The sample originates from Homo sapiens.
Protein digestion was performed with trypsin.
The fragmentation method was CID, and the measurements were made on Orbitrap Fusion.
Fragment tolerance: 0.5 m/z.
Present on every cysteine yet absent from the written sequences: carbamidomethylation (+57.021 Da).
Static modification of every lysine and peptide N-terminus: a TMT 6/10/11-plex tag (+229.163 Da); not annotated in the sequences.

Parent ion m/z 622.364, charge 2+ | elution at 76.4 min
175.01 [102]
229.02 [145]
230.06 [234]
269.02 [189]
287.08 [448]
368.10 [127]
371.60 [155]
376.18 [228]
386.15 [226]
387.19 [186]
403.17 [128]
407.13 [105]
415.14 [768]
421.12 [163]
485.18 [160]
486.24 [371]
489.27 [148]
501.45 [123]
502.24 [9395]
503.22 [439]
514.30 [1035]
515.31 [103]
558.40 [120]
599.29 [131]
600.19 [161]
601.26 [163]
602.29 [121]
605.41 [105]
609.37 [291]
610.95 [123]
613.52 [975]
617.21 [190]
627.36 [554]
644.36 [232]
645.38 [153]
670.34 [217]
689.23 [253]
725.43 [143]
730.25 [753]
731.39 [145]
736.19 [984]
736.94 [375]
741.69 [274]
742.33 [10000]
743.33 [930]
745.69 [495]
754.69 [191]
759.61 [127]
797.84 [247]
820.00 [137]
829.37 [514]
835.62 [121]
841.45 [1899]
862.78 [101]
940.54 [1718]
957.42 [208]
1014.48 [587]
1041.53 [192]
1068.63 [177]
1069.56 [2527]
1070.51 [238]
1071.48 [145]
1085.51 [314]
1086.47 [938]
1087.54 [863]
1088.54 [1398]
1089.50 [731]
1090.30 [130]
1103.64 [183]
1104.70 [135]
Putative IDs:
  GQVLDVVER (prob. 0.99)
Mods: only the fixed ones
Elemental formula: C51[13C]4H95N14[15N]O17
Monoisotopic mass: 1242.7135 Da
Share of listed intensity explained: 69%
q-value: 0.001
Protein: Laminin subunit beta-2 (LAMB2, P55268)
Protein's organism: Homo sapiens
Residues whose order the peaks leave open: none
Matched peaks:
- 742.33: b5
- 502.24: y4
- 1069.56: b8
- 841.45: b6
- 940.54: b7
- 514.30: b3
- 613.52: parent-H2O^2
- 743.33: b5 13C
- 730.25: y6
- 627.36: b4
- 829.37: y7
- 503.22: y4 13C
- 486.24: a3
- 609.37: b4-H2O
- 1070.51: b8 13C
- 386.15: y3-NH3
- 957.42: y8
- 731.39: y6 13C
- 515.31: b3 13C